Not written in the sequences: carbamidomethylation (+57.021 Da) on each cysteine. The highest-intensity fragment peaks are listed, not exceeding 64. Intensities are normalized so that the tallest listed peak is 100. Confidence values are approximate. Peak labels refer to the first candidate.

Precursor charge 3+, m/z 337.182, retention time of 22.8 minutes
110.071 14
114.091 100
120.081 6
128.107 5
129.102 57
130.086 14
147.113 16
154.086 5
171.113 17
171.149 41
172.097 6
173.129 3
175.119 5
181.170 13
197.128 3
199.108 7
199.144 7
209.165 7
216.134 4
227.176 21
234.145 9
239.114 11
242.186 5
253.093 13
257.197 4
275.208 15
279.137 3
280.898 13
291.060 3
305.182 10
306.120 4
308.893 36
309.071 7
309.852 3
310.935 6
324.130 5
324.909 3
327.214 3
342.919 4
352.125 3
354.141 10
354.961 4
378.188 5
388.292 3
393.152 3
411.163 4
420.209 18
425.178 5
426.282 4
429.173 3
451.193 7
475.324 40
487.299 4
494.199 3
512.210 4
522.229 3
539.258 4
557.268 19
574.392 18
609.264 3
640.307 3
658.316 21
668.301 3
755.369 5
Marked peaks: 147.113 y1; 234.145 y2; 305.182 y3; 420.209 y4; 557.268 y5; 279.137 y5(2+); 658.316 y6; 755.369 y7; 378.188 y7(2+); 129.102 y1-H2O; 130.086 y1-NH3; 216.134 y2-H2O; 539.258 y5-H2O; 640.307 y6-H2O; 114.091 a1; 227.176 a2; 324.130 internal HDA; 354.141 internal THD; 411.163 internal HDAS; 425.178 internal THDA; 451.193 internal PTHD; 522.229 internal PTHDA; 609.264 internal PTHDAS; 110.071 immonium H
Proposed peptide: [Acetyl]-VLPTHDASK [0.99]
Cleavages seen: 7 of 8
Taxon: Homo sapiens
Residues the ladder does not order: V1-L2

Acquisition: The analysed material came from Homo sapiens. Sample details: clinical group: histologically normal; time: adult; material: rectum; extract: basic reversed-phase peptide fractionation; method: basic reversed-phase fractionation, LTQ Orbitrap Elite; fraction: 03. Peptides were generated by digestion with trypsin. Fragmentation mode: HCD.